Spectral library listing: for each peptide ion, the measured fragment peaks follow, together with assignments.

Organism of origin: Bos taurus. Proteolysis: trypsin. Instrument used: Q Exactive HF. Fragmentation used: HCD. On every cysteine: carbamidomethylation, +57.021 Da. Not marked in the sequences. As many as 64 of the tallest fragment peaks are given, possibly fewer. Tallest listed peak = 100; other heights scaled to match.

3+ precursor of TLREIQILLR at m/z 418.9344
- mass_to_charge 149.024 h 87
- mass_to_charge 171.149 h 38
- mass_to_charge 175.119 h 50 ion y1
- mass_to_charge 175.995 h 10
- mass_to_charge 187.144 h 71 ion a2
- mass_to_charge 199.143 h 11
- mass_to_charge 199.181 h 18
- mass_to_charge 214.666 h 9
- mass_to_charge 216.391 h 100
- mass_to_charge 271.177 h 21 ion y2-NH3
- mass_to_charge 288.203 h 40 ion y2
- mass_to_charge 304.125 h 38
- mass_to_charge 315.142 h 10
- mass_to_charge 371.241 h 26 ion b3
- mass_to_charge 401.288 h 82 ion y3
- mass_to_charge 403.210 h 12
- mass_to_charge 500.282 h 45 ion b4
- mass_to_charge 501.267 h 10
- mass_to_charge 514.370 h 82 ion y4
- mass_to_charge 585.365 h 12
- mass_to_charge 613.370 h 22 ion b5
- mass_to_charge 625.395 h 22 ion y5-NH3
- mass_to_charge 635.392 h 17
- mass_to_charge 637.404 h 40
- mass_to_charge 642.426 h 11 ion y5
- mass_to_charge 731.655 h 11
- mass_to_charge 741.424 h 33 ion b6
- mass_to_charge 1084.070 h 11
- mass_to_charge 1172.088 h 10
Probability: 0.99